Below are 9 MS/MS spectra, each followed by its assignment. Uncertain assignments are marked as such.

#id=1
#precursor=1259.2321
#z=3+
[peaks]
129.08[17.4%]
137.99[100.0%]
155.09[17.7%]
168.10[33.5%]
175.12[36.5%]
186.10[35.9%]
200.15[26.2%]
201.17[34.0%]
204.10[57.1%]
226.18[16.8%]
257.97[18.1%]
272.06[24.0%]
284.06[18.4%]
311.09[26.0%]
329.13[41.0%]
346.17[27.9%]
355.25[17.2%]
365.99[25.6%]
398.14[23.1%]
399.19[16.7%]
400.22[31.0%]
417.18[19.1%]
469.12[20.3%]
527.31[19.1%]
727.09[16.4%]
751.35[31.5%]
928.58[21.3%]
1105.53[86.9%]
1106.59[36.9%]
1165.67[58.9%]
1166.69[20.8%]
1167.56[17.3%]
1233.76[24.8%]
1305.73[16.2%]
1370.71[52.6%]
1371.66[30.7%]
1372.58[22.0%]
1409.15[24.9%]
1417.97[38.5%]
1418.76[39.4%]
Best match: no peptide assigned

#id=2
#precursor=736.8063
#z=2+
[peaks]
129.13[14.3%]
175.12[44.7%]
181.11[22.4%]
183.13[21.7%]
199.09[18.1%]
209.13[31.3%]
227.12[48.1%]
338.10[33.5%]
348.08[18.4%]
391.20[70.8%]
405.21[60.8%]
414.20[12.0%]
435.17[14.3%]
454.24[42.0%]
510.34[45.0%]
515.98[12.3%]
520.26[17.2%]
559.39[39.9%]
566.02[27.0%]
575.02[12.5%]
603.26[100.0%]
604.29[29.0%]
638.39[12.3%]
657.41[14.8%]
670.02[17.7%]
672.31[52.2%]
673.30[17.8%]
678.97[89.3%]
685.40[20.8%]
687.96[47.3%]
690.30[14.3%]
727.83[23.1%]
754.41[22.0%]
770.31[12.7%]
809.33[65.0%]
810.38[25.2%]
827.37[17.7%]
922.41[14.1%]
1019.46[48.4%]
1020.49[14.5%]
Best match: EPEPLHS[Phospho]PDSER
Reliability: 99%
Peak assignments: y1 = 175.12; a2 = 199.09; b2-18 = 209.13; b2 = 227.12; b3-18 = 338.10; y3 = 391.20; y7-98^2 = 405.21; b4-18 = 435.17; y7^2 = 454.24; y9-98^2 = 510.34; y9^2 = 559.39; y10-98^2 = 575.02; y5 = 603.26; y5 M+1 = 604.29; y6-98 or y11^2 = 672.31; b6-18 = 685.40; precursor-98^2 = 687.96; precursor-18^2 = 727.83; y6 = 770.31; y7-98 = 809.33; y7-98 M+1 = 810.38; y8-98 = 922.41; y9-98 = 1019.46

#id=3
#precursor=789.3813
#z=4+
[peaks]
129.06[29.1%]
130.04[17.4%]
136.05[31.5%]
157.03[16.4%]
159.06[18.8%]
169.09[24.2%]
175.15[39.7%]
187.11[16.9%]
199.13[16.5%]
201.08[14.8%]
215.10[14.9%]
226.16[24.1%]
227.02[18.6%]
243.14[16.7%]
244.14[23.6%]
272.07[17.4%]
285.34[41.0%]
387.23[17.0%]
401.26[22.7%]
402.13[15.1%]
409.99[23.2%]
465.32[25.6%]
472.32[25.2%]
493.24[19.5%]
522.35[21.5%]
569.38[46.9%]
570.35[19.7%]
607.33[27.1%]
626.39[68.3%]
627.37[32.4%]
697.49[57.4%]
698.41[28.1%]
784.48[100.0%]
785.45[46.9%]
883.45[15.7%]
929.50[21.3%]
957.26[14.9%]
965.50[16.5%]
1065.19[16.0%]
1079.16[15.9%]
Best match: no confident match

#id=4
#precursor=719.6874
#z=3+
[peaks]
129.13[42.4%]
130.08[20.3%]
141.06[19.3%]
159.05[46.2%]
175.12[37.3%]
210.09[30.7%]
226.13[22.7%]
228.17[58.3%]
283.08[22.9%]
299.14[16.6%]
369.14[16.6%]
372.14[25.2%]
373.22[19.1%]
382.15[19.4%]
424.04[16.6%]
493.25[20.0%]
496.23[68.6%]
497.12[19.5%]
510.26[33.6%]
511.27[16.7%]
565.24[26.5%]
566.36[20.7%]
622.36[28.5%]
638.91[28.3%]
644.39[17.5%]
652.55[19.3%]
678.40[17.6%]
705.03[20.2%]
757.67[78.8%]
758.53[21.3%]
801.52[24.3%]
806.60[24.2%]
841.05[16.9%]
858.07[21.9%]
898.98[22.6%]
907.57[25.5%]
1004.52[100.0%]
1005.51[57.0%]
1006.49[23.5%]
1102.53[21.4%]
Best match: ASSVNSPLGNKPQTLS[Phospho]PSHR
Reliability: 98%
Peak assignments: b2-18 = 141.06; b2 = 159.05; y1 = 175.12; b3-18 = 228.17; y3-17 = 382.15; y4 = 496.23; y4 M+1 = 497.12; y5-98 = 565.24; y12-98^2 = 652.55; y6-98 = 678.40; y13^2 or y14-98^2 = 757.67; y14^2 = 806.60; y15-18^2 = 841.05; y16-98^2 = 858.07; y9-98 = 1004.52; y9 = 1102.53

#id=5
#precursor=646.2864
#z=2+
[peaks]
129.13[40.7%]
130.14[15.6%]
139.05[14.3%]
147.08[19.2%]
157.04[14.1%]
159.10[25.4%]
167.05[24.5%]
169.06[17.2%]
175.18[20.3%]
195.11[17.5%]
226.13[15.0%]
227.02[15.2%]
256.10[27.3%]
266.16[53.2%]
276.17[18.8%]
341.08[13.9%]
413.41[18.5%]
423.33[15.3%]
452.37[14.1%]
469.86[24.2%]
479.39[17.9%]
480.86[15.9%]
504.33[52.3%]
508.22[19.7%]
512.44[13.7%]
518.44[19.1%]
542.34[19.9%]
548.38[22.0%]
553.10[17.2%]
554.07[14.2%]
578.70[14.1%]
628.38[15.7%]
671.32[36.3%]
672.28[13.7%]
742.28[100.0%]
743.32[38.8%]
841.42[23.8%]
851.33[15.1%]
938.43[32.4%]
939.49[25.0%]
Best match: SVS[Phospho]PVAEEHTR
Reliability: 98%
Peak assignments: y1-18 = 157.04; a2 = 159.10; b2-18 = 169.06; y1 = 175.18; b3-98 = 256.10; y2 = 276.17; y3 = 413.41; b5-98 = 452.37; y8^2 = 469.86; y9-98^2 = 504.33; y4 = 542.34; y5 = 671.32; y5 M+1 = 672.28; y6 = 742.28; y6 M+1 = 743.32; y7 = 841.42; y8 = 938.43

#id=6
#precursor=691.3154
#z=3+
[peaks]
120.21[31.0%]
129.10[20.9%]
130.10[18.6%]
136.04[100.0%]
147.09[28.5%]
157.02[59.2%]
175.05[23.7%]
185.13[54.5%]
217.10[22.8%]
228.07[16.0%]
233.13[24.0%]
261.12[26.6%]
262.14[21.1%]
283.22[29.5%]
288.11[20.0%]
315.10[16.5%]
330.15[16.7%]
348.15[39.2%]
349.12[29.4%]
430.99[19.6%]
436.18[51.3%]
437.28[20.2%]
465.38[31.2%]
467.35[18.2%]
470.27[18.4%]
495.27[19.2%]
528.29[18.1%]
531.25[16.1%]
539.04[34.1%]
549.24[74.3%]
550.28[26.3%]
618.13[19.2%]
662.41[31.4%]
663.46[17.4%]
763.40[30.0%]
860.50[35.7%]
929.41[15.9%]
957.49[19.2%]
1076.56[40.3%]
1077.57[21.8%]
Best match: SPYFSASSAFS[Phospho]PTILSSDK
Reliability: 95%
Peak assignments: F immonium = 120.21; y1-18 = 129.10; Y immonium = 136.04; y1 = 147.09; a2 = 157.02; y3^2 or b3^2 = 175.05; b2 = 185.13; y2 = 262.14; b3-18 = 330.15; b3 = 348.15; y3 = 349.12; y8^2 = 430.99; y4 = 436.18; y4 M+1 = 437.28; y9-98^2 = 465.38; b4 = 495.27; y5-18 = 531.25; y10-98^2 = 539.04; y5 = 549.24; y5 M+1 = 550.28; y6 = 662.41; y6 M+1 = 663.46; y7 = 763.40; y8 = 860.50; y9-98 = 929.41; y10-98 = 1076.56; y10-98 M+1 = 1077.57

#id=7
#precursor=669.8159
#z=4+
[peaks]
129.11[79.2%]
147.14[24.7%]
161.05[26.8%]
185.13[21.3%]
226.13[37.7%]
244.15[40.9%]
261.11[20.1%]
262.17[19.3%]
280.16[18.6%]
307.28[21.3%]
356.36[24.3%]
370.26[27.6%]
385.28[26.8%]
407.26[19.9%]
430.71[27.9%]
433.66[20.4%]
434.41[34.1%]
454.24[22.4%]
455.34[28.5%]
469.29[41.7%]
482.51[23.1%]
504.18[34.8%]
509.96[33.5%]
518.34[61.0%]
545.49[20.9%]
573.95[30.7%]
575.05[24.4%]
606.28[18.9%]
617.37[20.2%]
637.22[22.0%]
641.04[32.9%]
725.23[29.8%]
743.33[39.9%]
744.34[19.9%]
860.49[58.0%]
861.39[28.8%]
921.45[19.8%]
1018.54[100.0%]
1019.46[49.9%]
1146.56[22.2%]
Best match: no confident match

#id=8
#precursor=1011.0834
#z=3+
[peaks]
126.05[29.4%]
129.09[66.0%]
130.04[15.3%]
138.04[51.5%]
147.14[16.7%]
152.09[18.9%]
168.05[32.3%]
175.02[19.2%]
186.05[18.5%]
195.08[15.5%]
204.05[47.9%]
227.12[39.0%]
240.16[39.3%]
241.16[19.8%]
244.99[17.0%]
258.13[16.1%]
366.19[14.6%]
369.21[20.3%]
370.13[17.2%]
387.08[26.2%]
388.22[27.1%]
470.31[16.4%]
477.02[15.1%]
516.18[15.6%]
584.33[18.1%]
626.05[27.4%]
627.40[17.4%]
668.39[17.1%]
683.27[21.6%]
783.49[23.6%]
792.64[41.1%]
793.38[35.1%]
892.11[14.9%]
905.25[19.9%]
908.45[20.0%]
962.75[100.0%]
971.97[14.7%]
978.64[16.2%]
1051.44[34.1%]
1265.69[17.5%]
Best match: no confident match

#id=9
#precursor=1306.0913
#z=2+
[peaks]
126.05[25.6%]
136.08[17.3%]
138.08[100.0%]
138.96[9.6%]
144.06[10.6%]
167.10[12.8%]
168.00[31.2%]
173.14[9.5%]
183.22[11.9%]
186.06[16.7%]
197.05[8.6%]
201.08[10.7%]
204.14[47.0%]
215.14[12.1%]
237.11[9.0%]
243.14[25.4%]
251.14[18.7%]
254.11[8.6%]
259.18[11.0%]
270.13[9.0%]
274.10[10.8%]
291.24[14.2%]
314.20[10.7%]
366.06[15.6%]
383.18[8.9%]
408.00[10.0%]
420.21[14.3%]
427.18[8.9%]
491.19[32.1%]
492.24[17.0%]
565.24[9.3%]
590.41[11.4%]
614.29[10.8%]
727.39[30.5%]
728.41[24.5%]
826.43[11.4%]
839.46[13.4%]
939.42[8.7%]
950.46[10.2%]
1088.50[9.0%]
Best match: none found

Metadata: Species: Mus musculus. What were the spectra measured on? Orbitrap Fusion Lumos. Fragment m/z values are accurate only to about 0.5.